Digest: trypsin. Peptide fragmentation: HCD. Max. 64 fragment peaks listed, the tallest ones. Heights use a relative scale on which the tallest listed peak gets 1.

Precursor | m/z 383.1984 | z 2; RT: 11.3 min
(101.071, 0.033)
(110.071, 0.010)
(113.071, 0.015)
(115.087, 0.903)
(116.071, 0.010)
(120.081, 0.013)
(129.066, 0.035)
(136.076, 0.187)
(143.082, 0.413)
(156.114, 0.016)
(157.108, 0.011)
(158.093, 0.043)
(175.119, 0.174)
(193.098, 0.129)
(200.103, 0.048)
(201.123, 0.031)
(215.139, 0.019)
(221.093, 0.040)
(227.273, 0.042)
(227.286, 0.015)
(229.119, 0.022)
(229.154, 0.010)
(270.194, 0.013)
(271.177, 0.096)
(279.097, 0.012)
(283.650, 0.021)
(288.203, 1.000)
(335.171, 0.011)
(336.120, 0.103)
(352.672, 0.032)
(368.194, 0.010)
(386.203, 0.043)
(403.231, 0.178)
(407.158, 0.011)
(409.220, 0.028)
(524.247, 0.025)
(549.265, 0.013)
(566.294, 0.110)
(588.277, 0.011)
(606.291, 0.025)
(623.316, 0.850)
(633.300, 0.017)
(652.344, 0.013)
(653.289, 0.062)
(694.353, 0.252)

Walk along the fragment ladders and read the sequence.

For precursor m/z 383.1984 and charge 2+: neutral mass 764.382 Da.

From a start of water plus a proton (19.018), the y ions read from the C-terminal end:
y1 175.119: +156.101 = R
y2 288.203: +113.084 = L/I
y3 403.231: +115.028 = D
y4 566.294: +163.063 = Y
y5 623.316: +57.022 = G
y6 694.353: +71.037 = A
Gap between the last y ion and the whole peptide (MH+): 71.04 = A

b ladder (N-terminus first), start = proton (1.007):
b2 143.082: +142.075 = a gap consistent with A + A
b3 200.103: +57.021 = G

Peptide: AAGYDLR | calculated mass: 764.382 Da. Caveat: nothing in these steps tells L from I.

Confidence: high
Peak identities:
| m/z | ion |
|---|---|
| 175.119 | y1 |
| 288.203 | y2 |
| 403.231 | y3 |
| 566.294 | y4 |
| 283.650 | y4++ |
| 623.316 | y5 |
| 694.353 | y6 |
| 143.082 | b2 |
| 200.103 | b3 |
| 157.108 | y1-H2O |
| 158.093 | y1-NH3 |
| 270.194 | y2-H2O |
| 271.177 | y2-NH3 |
| 386.203 | y3-NH3 |
| 549.265 | y4-NH3 |
| 606.291 | y5-NH3 |
| 115.087 | a2 |
| 101.071 | int. AG-CO |
| 129.066 | int. AG |
| 193.098 | int. GY-CO |
| 201.123 | int. DL-CO |
| 221.093 | int. GY |
| 229.119 | int. DL |
| 279.097 | int. YD |
| 336.120 | int. GYD |
| 407.158 | int. AGYD |
| 136.076 | imm(Y) |